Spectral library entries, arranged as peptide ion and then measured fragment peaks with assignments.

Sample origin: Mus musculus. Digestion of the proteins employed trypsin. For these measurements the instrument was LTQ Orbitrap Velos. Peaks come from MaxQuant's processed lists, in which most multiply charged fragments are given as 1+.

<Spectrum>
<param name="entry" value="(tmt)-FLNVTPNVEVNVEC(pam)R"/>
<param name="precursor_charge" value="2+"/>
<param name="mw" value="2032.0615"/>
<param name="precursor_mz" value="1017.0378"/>
<mz>147.059 158.093 175.120 175.156 177.404 186.125 188.160 212.104 214.119 228.137 229.118 230.171 283.175 286.086 311.172 315.116 332.139 343.161 349.166 349.244 377.240 412.219 435.707 440.213 461.196 462.327 478.207 490.324 539.282 541.258 576.370 577.278 604.367 653.333 674.294 675.440 691.321 703.436 752.383 760.455 776.479 786.468 790.389 797.339 804.481 919.440 1009.029 1019.497 1212.588 1226.687 1229.598 1244.723 1286.606 1330.645 1332.629 1429.704 1543.756 1656.857 1657.830 1832.901 1860.005 1876.952 1879.914 2033.065</mz>
<abundance>4 5 21 4 2 4 8 17 8 4 3 100 3 3 9 4 10 4 32 34 73 4 3 13 3 11 6 36 8 3 10 5 74 3 5 19 4 37 3 5 6 4 17 3 46 5 5 2 5 3 79 3 11 29 5 17 28 9 7 3 2 47 4 30</abundance>
<label>"" "y1-NH3" "y1" "" "" "int. NV-CO" "" "int. PN" "int. NV" "int. LN" "int. VE" "whole tag" "" "" "int. PNV" "" "y2-NH3" "int. NVE" "y2" "a1" "b1" "int. NVTP" "" "int. PNVE" "" "a2" "y3" "b2" "int. PNVEV" "" "a3" "y4" "b3" "" "y5-NH3" "a4" "y5" "b4" "" "" "" "b5-H2O" "y6" "" "b5" "y7" "" "" "" "" "y10" "" "" "y11" "" "y12" "y13" "" "" "" "" "" "" "prec"</label>
</Spectrum>
Estimated confidence: 99%

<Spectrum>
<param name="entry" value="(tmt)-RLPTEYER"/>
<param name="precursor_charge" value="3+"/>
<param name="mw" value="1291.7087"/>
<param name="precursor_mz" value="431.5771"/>
<mz>102.055 110.072 112.087 115.087 116.071 120.081 136.076 158.093 171.114 175.120 206.660 230.171 236.185 248.182 250.184 269.126 301.245 304.163 317.717 326.724 329.239 344.251 356.202 361.027 369.247 376.277 386.272 399.757 400.279 454.335 458.283 467.227 474.597 482.331 487.311 505.318 513.363 532.254 557.338 565.816 576.355 578.261 596.269 596.810 618.270 657.370 680.431 697.318 703.350 704.336 704.443 705.353 794.370 826.503 860.564 961.569 989.564 1090.614 1118.609 1136.610 1248.696 1257.685 1274.709 1292.720</mz>
<abundance>8 10 2 1 3 1 5 3 1 21 2 5 4 2 1 1 1 2 2 1 3 1 1 1 5 4 4 2 4 2 4 11 3 15 1 2 1 2 2 2 2 3 9 1 2 1 1 8 1 1 1 1 8 5 20 1 4 3 6 15 5 2 2 100</abundance>
<label>"E immonium" "" "R-NH3 immonium" "" "" "" "Y immonium" "y1-NH3" "" "y1" "" "whole tag" "" "" "b2^2" "" "" "y2" "" "" "" "" "" "" "" "" "b1" "" "" "" "" "y3" "" "b2-NH3" "" "" "" "" "" "" "" "y4-H2O" "y4" "" "" "" "b4-NH3" "y5" "" "" "" "" "y6" "b5" "" "a6" "b6" "a7" "b7" "" "" "" "" "prec"</label>
</Spectrum>
Estimated confidence: 99%

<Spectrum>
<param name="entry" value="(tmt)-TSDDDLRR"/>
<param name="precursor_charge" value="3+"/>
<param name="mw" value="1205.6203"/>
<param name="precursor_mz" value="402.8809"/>
<mz>101.790 109.751 112.087 115.086 116.075 118.023 119.825 135.526 140.467 166.113 175.119 182.114 191.015 191.542 214.143 217.084 223.742 230.172 234.329 253.167 254.142 257.525 262.302 271.657 283.765 288.204 314.194 329.171 331.217 353.797 396.877 400.241 418.253 424.781 427.278 438.711 444.305 452.106 461.291 463.553 482.296 489.237 516.750 519.871 524.767 533.279 536.850 542.308 559.333 573.821 576.314 591.298 592.366 595.304 648.307 657.341 674.360 690.338 691.341 745.324 762.339 763.333 1050.512 1206.629</mz>
<abundance>1 2 7 2 2 1 1 2 1 2 28 2 2 1 9 2 2 8 2 6 2 2 2 4 2 7 9 3 6 1 5 3 7 3 6 3 100 1 3 2 3 5 4 1 2 28 2 4 23 2 2 5 2 4 25 2 17 2 4 4 3 68 22 80</abundance>
<label>"" "" "R-NH3 immonium" "" "" "" "" "" "" "y2^2" "y1" "" "" "" "y3-NH3^2" "" "" "whole tag" "" "" "" "" "" "y4-NH3^2" "" "" "y2-NH3" "y5-NH3^2" "b1" "" "prec-H2O^3" "b2-H2O" "b2" "" "y3-NH3" "y7^2" "y3" "" "" "" "" "" "" "" "" "b3" "" "y4-NH3" "y4" "" "" "" "" "" "b4" "y5-NH3" "y5" "" "" "b5-H2O" "" "b5" "" "prec"</label>
</Spectrum>
Estimated confidence: 99%

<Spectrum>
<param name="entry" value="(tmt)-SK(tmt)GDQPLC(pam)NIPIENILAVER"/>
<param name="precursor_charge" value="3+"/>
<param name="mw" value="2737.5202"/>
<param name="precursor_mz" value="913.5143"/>
<mz>101.094 101.922 104.677 183.148 222.880 230.171 457.766 487.789 498.868 510.795 536.315 538.435 567.328 577.330 577.840 587.347 621.359 653.899 665.887 684.388 703.404 716.418 722.909 768.419 801.469 814.474 846.494 846.513 856.367 886.514 922.032 943.521 968.510 974.581 997.920 1056.591 1085.122 1138.610 1150.041 1153.660 1156.717 1184.707 1185.689 1195.630 1221.693 1256.220 1265.444 1266.732 1291.190 1293.201 1334.771 1358.752 1380.791 1405.770 1472.795 1544.922 1554.851 1555.826 1557.882 1585.880 1585.908 2582.426 2721.507 2738.529</mz>
<abundance>2 2 2 4 2 5 2 10 2 2 4 2 2 6 3 4 2 4 5 6 4 5 2 3 3 4 5 12 2 5 3 4 3 6 2 4 3 2 2 100 5 9 2 5 7 2 2 4 3 8 21 9 7 12 45 5 5 3 7 33 3 16 8 93</abundance>
<label>"" "" "" "" "" "whole tag" "" "b5^2" "" "" "b6^2" "" "" "y10^2" "" "y5" "" "" "" "" "" "" "" "" "" "y7" "" "b4" "" "" "" "y8" "" "b5" "" "y9" "" "" "" "y10" "a7" "b7" "" "" "" "" "" "y11" "" "" "" "b8" "y12" "" "b9" "" "y13" "" "a10" "b10" "" "" "" "prec"</label>
</Spectrum>
Estimated confidence: 99%